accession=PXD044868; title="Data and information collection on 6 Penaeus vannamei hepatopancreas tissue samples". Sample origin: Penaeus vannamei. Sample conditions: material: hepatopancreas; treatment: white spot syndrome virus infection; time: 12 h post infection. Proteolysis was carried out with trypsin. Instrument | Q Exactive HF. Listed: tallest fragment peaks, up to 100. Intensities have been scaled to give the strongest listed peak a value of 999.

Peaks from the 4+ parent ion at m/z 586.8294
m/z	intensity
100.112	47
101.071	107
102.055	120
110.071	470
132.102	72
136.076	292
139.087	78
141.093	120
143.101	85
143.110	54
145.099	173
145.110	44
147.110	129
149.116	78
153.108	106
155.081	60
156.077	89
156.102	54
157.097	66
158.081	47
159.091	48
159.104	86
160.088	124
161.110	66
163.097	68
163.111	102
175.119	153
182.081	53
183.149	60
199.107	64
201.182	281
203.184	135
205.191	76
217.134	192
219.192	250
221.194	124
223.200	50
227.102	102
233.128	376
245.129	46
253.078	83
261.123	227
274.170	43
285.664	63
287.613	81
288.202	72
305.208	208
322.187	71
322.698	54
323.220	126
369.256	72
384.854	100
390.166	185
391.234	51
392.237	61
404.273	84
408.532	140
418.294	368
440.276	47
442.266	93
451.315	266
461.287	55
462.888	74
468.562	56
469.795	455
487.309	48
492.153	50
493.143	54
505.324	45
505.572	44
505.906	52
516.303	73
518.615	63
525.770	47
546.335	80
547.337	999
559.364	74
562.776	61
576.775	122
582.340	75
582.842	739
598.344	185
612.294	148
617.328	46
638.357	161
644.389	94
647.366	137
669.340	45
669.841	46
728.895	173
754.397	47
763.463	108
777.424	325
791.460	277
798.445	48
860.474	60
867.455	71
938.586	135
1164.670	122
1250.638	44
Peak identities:
547.337  b2
582.842  y7²⁺
110.071  imm(H)
469.795  y5²⁺
233.128  internal-PY-CO
418.294  b1
777.424  y10²⁺
136.076  imm(Y)
791.460  b4
451.315  y1
261.123  internal-PY
217.134  internal-PF-CO
390.166  internal-PYE
728.895  y9²⁺
638.357  y8-H2O²⁺
647.366  y8²⁺
938.586  y5
1164.670  y7
102.055  imm(E)
763.463  a4
227.102  internal-EP
644.389  b3
199.107  internal-EP-CO
518.615  y10³⁺
461.287  y5-NH3²⁺
245.129  internal-PF
Shortlist:
* (+304.21)-LEPFPYEPEPHRPK(+304.21)	high
Molecular formula: C96[13C]14H166N26[15N]2O28
Mass error: +2.1 ppm
Intensity explained: 51%
Bonds covered: 9 of 13
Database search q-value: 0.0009
Source protein: Putative titin isoform X4 (C7M84_016131, A0A423SNU7)
Order not fixed by the main ion series: P8-E9, P10-P13